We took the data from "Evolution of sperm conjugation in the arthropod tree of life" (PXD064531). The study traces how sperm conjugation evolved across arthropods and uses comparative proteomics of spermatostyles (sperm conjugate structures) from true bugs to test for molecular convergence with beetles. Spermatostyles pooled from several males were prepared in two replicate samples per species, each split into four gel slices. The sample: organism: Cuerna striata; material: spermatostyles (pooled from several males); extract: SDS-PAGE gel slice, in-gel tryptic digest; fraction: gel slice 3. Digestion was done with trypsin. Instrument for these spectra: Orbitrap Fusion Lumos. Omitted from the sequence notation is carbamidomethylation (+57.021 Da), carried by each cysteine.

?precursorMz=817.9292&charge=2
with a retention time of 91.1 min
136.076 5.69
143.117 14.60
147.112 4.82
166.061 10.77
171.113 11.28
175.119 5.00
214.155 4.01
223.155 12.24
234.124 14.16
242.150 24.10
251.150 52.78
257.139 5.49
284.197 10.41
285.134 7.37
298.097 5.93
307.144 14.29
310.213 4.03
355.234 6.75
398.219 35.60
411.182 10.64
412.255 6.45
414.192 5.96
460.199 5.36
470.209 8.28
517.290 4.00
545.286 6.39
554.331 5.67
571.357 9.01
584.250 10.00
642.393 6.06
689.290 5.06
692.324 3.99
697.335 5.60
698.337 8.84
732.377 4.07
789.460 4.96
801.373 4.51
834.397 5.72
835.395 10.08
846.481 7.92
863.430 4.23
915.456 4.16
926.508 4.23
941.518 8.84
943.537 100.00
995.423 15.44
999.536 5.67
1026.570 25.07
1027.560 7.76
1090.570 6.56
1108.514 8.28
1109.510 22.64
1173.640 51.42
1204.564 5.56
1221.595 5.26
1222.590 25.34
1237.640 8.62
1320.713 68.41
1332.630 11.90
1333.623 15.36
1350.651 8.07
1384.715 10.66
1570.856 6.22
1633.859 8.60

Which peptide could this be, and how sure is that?
LHFFM[Oxidation]PGFAPLVSR (99%)

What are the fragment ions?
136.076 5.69 [unassigned]
143.117 14.60 [unassigned]
147.112 4.82 [unassigned]
166.061 10.77 [unassigned]
171.113 11.28 [unassigned]
175.119 5.00 [y1]
214.155 4.01 [unassigned]
223.155 12.24 [a2]
234.124 14.16 [unassigned]
242.150 24.10 [unassigned]
251.150 52.78 [b2]
257.139 5.49 [unassigned]
284.197 10.41 [unassigned]
285.134 7.37 [unassigned]
298.097 5.93 [unassigned]
307.144 14.29 [unassigned]
310.213 4.03 [int PLV]
355.234 6.75 [unassigned]
398.219 35.60 [b3]
411.182 10.64 [unassigned]
412.255 6.45 [unassigned]
414.192 5.96 [unassigned]
460.199 5.36 [unassigned]
470.209 8.28 [unassigned]
517.290 4.00 [a4]
545.286 6.39 [b4]
554.331 5.67 [y5-NH3]
571.357 9.01 [y5]
584.250 10.00 [unassigned]
642.393 6.06 [y6]
689.290 5.06 [unassigned]
692.324 3.99 [b5]
697.335 5.60 [unassigned]
698.337 8.84 [unassigned]
732.377 4.07 [unassigned]
789.460 4.96 [y7]
801.373 4.51 [unassigned]
834.397 5.72 [unassigned]
835.395 10.08 [unassigned]
846.481 7.92 [y8]
863.430 4.23 [unassigned]
915.456 4.16 [unassigned]
926.508 4.23 [y9-NH3]
941.518 8.84 [unassigned]
943.537 100.00 [y9]
995.423 15.44 [unassigned]
999.536 5.67 [unassigned]
1026.570 25.07 [y10-CH4SO]
1027.560 7.76 [unassigned]
1090.570 6.56 [y10]
1108.514 8.28 [unassigned]
1109.510 22.64 [unassigned]
1173.640 51.42 [y11-CH4SO]
1204.564 5.56 [unassigned]
1221.595 5.26 [unassigned]
1222.590 25.34 [unassigned]
1237.640 8.62 [y11]
1320.713 68.41 [y12-CH4SO]
1332.630 11.90 [unassigned]
1333.623 15.36 [unassigned]
1350.651 8.07 [unassigned]
1384.715 10.66 [y12]
1570.856 6.22 [unassigned]
1633.859 8.60 [unassigned]
Apparently also in the isolation window: GIIQLLCHLNYCK, 2+, precursor 816.42. Ions: y1 147.112, b2 171.113, b3 284.197, y2 307.144, b4 412.255, y3 470.209, y4 584.250, y5 697.335, y6 834.397